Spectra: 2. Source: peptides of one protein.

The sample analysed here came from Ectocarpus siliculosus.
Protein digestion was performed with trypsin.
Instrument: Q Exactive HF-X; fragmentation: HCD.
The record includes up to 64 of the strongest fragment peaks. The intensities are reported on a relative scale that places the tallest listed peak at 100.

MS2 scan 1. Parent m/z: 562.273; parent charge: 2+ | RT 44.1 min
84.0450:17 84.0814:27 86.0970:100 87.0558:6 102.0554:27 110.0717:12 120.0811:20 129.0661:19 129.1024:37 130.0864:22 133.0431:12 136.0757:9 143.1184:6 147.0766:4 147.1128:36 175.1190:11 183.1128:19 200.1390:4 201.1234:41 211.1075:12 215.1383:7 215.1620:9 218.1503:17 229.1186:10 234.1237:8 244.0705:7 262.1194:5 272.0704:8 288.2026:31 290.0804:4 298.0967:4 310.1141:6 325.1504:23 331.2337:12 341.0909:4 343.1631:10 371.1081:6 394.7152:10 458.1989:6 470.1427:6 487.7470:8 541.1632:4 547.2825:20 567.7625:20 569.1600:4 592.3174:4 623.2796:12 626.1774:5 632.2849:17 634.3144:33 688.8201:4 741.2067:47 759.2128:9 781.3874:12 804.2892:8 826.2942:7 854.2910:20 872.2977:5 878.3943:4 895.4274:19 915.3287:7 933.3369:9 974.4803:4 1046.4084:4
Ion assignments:
ion	m/z
y1 +R	175.1190
y2 +L	288.2026
y5 +GSD	547.2825
y6 +S	634.3144
y7 +F	781.3874
y8 +N	895.4274
b2 +EV	229.1186
b3 +N	343.1631
y8-NH3	878.3943
b2-H2O	211.1075
b3-H2O	325.1504
a1	102.0554
a2	201.1234
int NF-CO	234.1237
int NF	262.1194
imm(E-H2O)	84.0450
imm(L/I)	86.0970
imm(N)	87.0558
imm(F)	120.0811
Interpretation: EVNFSGSDLR - very strong, 99%

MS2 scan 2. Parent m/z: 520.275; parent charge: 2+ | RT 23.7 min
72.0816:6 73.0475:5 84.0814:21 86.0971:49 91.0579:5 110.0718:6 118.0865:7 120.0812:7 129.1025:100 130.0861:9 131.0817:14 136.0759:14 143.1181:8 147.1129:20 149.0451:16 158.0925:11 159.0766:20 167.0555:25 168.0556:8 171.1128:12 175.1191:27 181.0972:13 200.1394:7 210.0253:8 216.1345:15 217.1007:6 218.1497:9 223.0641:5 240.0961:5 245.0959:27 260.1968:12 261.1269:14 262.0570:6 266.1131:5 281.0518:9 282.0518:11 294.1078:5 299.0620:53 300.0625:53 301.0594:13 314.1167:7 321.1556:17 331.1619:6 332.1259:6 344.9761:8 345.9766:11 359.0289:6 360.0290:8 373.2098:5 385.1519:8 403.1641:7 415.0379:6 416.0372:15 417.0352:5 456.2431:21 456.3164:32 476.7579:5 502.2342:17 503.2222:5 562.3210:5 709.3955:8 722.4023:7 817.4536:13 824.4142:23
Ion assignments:
ion	m/z
y1 +K	147.1129
y2 +A	218.1497
y6	562.3210
y7 +F	709.3955
y8 +D	824.4142
y9²⁺ +K	476.7579
b2 +SK	216.1345
b3 +D	331.1619
y1-H2O	129.1025
y1-NH3	130.0861
y2-H2O	200.1394
imm(K-NH3)	84.0814
imm(L/I)	86.0971
imm(F)	120.0812
Interpretation: SKDFSGSIAK - very strong, 99%

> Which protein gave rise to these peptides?
Pentapeptide repeat (Esi_0383_0009, D7FZR3).

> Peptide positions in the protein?
SKDFSGSIAK (121-130), EVNFSGSDLR (131-140).

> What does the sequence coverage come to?
8%, that is 20 of 238 residues.